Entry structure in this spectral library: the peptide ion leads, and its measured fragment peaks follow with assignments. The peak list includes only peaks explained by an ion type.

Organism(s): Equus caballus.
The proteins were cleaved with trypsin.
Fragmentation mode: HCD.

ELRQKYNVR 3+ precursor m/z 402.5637
```text
(157.109, 215) y1-H2O
(158.092, 200) y1-NH3
(175.119, 1000) y1
(186.124, 208) internal NV-CO
(214.118, 40) internal NV
(215.140, 277) a2
(257.161, 142) y2-NH3
(274.188, 278) y2
(278.113, 53) internal YN
(371.203, 234) y3-NH3
(381.224, 286) b3-H2O
(388.232, 568) y3
(396.564, 58) prec-H2O+++
(399.239, 73) b3
(400.726, 65) b6-H2O++
(409.722, 41) b6++
(413.262, 55) internal RQK
(473.771, 50) y7-NH3++
(482.280, 81) y7++
(509.286, 171) b4-H2O
(527.299, 60) b4
(534.265, 52) y4-NH3
(538.818, 63) y8++
(551.296, 508) y4
(637.382, 64) b5-H2O
(655.384, 75) b5
```
Certainty: very high

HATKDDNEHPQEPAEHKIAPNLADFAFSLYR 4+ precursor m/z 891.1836
```text
(169.097, 85) internal PA
(175.119, 207) y1
(181.109, 447) a2
(209.103, 1000) b2
(212.103, 249) internal PN
(226.118, 169) internal PQ
(266.160, 147) internal HK
(283.140, 46) internal APN
(310.150, 93) b3
(325.186, 95) internal PNL
(355.161, 164) internal PQE
(420.233, 72) b4-H2O
(452.217, 64) internal PQEP
(515.718, 79) b9-H2O++
(524.726, 216) b9++
(538.302, 67) y4
(563.296, 127) internal PAEHK
(652.291, 92) internal PQEPAE
(655.630, 247) b17+++
(685.368, 172) y5
(693.326, 125) b18+++
(701.804, 129) b12++
(707.356, 114) y12++
(717.003, 123) b19+++
(717.340, 182) b19+++ 13C
(756.409, 188) y6
(841.357, 96) b15-H2O++
(850.366, 79) b15++
(893.383, 70) b8-H2O
(903.472, 501) y7
(911.378, 200) b8
(918.903, 151) b16++
(1018.500, 385) y8
(1048.437, 241) b9
(1089.536, 452) y9
(1118.546, 72) y29+++
(1202.622, 162) y10
(1257.652, 149) y22++
(1316.660, 70) y11
(1317.664, 102) y23-NH3++
(1413.715, 899) y12
(1484.752, 525) y13
(1597.845, 221) y14
(1598.843, 252) y14 13C
```
Certainty: very high

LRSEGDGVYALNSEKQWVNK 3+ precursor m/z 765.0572
```text
(147.113, 150) y1
(159.091, 145) Imm-W
(202.082, 61) internal NS
(207.112, 69) internal YA-CO
(217.082, 27) internal SE
(228.134, 44) internal LN
(235.107, 78) internal YA
(243.145, 59) y2-H2O
(244.129, 144) y2-NH3
(253.165, 90) b2-NH3
(261.155, 485) y2
(270.191, 47) b2
(331.124, 37) internal NSE
(360.224, 111) y3
(401.732, 27) y6++
(407.705, 63) b8++
(414.212, 42) internal QWV
(473.236, 32) internal SEKQ
(486.267, 99) b4
(489.237, 60) b9++
(509.768, 35) y8++
(524.757, 41) b10++
(542.309, 49) internal KQWV
(546.304, 181) y4
(566.790, 32) y9++
(572.292, 33) b11-H2O++
(623.327, 26) y10++
(657.337, 94) y5-NH3
(658.315, 442) b6
(674.363, 95) y5
(687.340, 28) a7
(715.336, 489) b7
(786.410, 346) a8
(796.395, 29) b8-H2O
(802.463, 96) y6
(810.405, 26) b15++
(814.404, 1000) b8
(865.427, 73) b16-H2O++
(874.434, 126) b16++
(931.497, 58) y7
(949.471, 169) a9
(967.475, 50) b17++
(977.468, 380) b9
(1018.531, 140) y8
(1020.513, 255) a10
(1048.505, 568) b10
(1115.550, 81) y9-NH3
(1132.574, 193) y9
(1133.588, 214) a11
(1161.594, 160) b11
(1228.641, 31) y10-NH3
(1245.658, 76) y10
(1275.631, 81) b12
(1316.684, 50) y11
(1362.655, 27) b13
(1463.706, 40) a14
(1491.705, 107) b14
(1619.796, 40) b15
```
Certainty: very high

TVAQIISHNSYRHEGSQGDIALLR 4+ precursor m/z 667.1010
```text
(143.117, 29) internal VA-CO
(157.133, 23) internal IA-CO
(158.091, 15) y1-NH3
(171.113, 27) internal VA
(172.108, 27) internal AQ-CO
(173.128, 1000) a2
(175.119, 214) y1
(183.112, 15) b2-H2O
(185.128, 22) internal IA
(200.103, 419) internal AQ
(201.123, 260) b2
(214.155, 41) internal QI-CO
(225.098, 38) internal SH
(242.149, 29) internal QI
(244.165, 26) a3
(254.149, 14) b3-H2O
(272.159, 12) b3
(288.202, 34) y2
(299.171, 13) internal VAQ
(313.187, 138) internal AQI
(401.286, 44) y3
(472.324, 103) y4
(585.408, 214) y5
(651.660, 26) y17+++
(651.995, 38) y17+++ 13C
(680.668, 57) y18+++
(700.441, 21) y6
(718.366, 55) y19+++
(726.382, 13) y13++
(756.060, 49) y20+++
(757.456, 83) y7
(807.912, 14) y14++
(822.426, 146) y22+++
(851.435, 77) y15++
(899.947, 38) y16-NH3++
(908.459, 132) y16++
(968.468, 13) y17-NH3++
(972.538, 13) y9
(976.983, 110) y17++
(983.480, 15) b18++
(1011.489, 27) y18-H2O++
(1011.999, 54) y18-H2O++ 13C
(1020.506, 271) y18++
(1029.567, 79) y10
(1068.039, 12) y19-H2O++
(1068.527, 36) y19-NH3++
(1077.045, 180) y19++
(1125.074, 23) y20-NH3++
(1133.585, 73) y20++
(1158.611, 27) y11
(1295.663, 27) y12
```
Certainty: very high

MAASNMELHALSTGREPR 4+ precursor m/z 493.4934
```text
(159.076, 72) internal AS
(175.090, 522) a2
(175.119, 423) y1
(199.108, 84) internal EP-CO
(202.083, 150) internal SN
(203.085, 281) b2
(209.103, 124) internal HA
(227.103, 146) internal EP
(272.172, 1000) y2
(273.119, 73) internal ASN
(375.202, 95) y10+++
(458.254, 124) y8++
(499.587, 75) y13+++
(562.301, 368) y10++
(618.843, 132) y11++
(674.363, 76) y12-H2O++
(683.363, 147) y12++
(748.878, 98) y13++
(805.910, 119) y14++
(840.915, 116) y15-NH3++
(849.429, 115) y15++
```
Certainty: very high